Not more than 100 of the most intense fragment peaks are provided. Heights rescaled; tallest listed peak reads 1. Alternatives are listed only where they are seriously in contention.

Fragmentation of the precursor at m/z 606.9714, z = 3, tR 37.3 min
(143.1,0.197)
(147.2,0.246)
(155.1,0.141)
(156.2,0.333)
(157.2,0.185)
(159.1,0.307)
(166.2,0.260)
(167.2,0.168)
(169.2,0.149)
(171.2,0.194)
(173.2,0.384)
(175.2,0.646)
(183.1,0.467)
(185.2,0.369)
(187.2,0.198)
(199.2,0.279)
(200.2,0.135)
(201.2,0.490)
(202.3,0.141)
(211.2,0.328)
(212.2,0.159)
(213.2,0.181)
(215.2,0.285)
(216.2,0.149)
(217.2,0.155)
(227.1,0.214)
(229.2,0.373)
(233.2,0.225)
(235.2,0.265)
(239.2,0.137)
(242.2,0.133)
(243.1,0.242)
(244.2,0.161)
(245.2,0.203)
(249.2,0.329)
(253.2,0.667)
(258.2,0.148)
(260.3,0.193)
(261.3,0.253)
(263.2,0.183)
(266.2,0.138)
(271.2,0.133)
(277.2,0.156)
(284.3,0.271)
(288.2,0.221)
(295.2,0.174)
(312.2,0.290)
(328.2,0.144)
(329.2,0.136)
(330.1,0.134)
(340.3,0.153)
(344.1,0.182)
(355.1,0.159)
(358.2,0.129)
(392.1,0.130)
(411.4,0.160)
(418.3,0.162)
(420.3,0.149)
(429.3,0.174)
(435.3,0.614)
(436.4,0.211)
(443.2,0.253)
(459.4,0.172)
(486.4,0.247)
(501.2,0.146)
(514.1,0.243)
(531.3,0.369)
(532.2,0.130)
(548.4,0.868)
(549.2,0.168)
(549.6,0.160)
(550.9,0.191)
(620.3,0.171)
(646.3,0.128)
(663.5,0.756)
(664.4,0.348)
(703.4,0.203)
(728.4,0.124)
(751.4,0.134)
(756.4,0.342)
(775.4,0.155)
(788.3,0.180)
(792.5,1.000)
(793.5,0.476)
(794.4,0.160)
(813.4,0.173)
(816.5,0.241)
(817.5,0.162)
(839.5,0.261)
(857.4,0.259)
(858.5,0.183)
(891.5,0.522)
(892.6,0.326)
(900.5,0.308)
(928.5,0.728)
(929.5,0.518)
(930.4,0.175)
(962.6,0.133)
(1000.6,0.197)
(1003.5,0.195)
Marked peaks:
175.2,y1
288.2,y2
435.3,y3
548.4,y4
663.5,y5
792.5,y6
891.5,y7
962.6,y8
173.2,b2
443.2,b4
756.4,b7
857.4,b8
429.3,b8++
928.5,b9
418.3,y3-NH3
775.4,y6-NH3
155.1,b2-H2O
436.4,y3 isotope
549.2,y4 isotope
664.4,y5 isotope
793.5,y6 isotope
858.5,b8 isotope
892.6,y7 isotope
929.5,b9 isotope
Call: DGNRPSETAVEDIFIR (firm)
Elemental formula: C77H123N23O28
Monoisotopic mass: 1817.8908 Da
Backbone bonds with an ion: 11 of 15
Organism: Apis mellifera
Residues whose order the peaks leave open: D1-G2, N3-R4, P5-E7

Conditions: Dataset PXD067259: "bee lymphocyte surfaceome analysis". Species sampled: Apis mellifera. Recorded for this sample: material: hemocytes; extract: cell-surface tryptic shaving peptides. The protease used was trypsin. MS2 spectra: HCD, acquired on Orbitrap Exploris 240. Fragments were measured at unit resolution, so match them within 0.5 m/z.